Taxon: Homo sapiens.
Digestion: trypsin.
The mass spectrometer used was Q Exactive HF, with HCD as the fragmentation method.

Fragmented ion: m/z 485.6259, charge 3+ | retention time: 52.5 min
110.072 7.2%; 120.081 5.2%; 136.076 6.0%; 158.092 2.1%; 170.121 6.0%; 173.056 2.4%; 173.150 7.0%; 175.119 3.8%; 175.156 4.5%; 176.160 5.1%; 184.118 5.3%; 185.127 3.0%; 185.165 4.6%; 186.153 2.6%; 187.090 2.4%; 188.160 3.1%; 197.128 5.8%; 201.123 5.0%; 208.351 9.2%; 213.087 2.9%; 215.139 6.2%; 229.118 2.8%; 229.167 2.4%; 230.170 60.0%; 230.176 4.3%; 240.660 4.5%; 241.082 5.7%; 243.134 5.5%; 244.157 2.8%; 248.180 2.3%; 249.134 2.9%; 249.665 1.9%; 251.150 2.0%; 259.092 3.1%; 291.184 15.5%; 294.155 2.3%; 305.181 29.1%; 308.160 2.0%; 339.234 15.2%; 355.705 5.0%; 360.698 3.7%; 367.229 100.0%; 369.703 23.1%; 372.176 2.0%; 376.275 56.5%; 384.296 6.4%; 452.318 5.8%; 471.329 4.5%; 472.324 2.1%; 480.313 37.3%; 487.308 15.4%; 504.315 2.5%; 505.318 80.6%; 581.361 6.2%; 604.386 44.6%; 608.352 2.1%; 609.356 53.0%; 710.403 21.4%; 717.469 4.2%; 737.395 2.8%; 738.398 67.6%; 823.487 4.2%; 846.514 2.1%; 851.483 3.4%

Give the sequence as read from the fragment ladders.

Precursor m/z = 485.6259, charge = 3+, neutral mass = 1453.856 Da.

For the y series, read from the C-terminus and start from water plus a proton (19.018):
y1 376.275: +357.257 = K(+229.16)
y2 505.318: +129.043 = E
y3 604.386: +99.068 = V
y4 717.469: +113.083 = L/I
y5 846.514: +129.045 = E
Last y -> MH+ (whole peptide): 608.35 = an unassigned stretch

b series (read from the N-terminus; start 1.007, a proton):
b1 367.229: +366.222 = H with the terminal +229.16
b2 480.313: +113.084 = L/I
b3 609.356: +129.043 = E
b4 738.398: +129.042 = E
b5 851.483: +113.085 = L/I
Gap from the last b ion to MH+ - H2O: 585.37 = an unassigned stretch

Assigned peptide [+229.1629]-HLEEIVEK[+229.1629], theoretical mass 1453.855 Da. Telling L from I takes more than these masses.

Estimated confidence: confident
Fragment annotation: 376.275 = y1, 505.318 = y2, 604.386 = y3, 717.469 = y4, 846.514 = y5, 367.229 = b1, 184.118 = b1²⁺, 480.313 = b2, 240.660 = b2²⁺, 609.356 = b3, 305.181 = b3²⁺, 738.398 = b4, 369.703 = b4²⁺, 851.483 = b5, 487.308 = y2-H2O, 244.157 = y2-H2O²⁺, 360.698 = b4-H2O²⁺, 339.234 = a1, 452.318 = a2, 581.361 = a3, 710.403 = a4, 823.487 = a5, 201.123 = int(VE-CO), 215.139 = int(LE-CO), 229.118 = int(VE), 241.082 = int(EE-H2O), 243.134 = int(LE), 259.092 = int(EE), 372.176 = int(LEE), 110.072 = imm(H), 230.170 = cleaved tag